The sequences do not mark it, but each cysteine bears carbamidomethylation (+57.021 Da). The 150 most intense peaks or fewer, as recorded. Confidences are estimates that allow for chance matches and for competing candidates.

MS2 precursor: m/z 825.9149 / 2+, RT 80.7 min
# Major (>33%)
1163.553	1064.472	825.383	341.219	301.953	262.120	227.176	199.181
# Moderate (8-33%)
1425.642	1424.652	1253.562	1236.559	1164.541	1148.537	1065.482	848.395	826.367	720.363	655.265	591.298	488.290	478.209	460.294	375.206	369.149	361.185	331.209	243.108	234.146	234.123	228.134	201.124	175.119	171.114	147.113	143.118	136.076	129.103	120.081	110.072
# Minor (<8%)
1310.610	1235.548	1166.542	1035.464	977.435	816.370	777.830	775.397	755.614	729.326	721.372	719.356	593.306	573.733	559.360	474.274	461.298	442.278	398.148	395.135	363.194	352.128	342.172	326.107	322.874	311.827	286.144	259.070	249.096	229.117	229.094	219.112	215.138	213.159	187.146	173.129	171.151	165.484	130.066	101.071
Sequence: LLNFVSEEQLDESK
Probability: 0.99
Also possible: none
Mods: none; Elemental formula: C72H115N17O27; Theoretical neutral mass: 1649.8148 Da; Precursor error: +0.3 ppm; Intensity explained: 57%; Bond coverage: 12 of 13; Residues the ladder does not order: none
Assignments:
mz,ion
101.071,imm Q
120.081,imm F
129.103,y1-H2O
147.113,y1
199.181,a2
201.124,int LD-CO
227.176,b2
228.134,int LN
229.117,int LD
234.123,int NF-CO
234.146,y2
262.120,int NF
341.219,b3
361.185,int NFV
363.194,y3
375.206,int LNF
460.294,a4
461.298,a4 M+1
474.274,int LNFV
478.209,y4
488.290,b4
591.298,y5
719.356,y6
848.395,y7
977.435,y8
1064.472,y9
1065.482,y9 M+1
1163.553,y10
1310.610,y11
1424.652,y12

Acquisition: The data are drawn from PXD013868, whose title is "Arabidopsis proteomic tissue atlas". Organism of origin: Arabidopsis thaliana. The proteins underwent trypsin digestion. Measured on Q Exactive HF (HCD).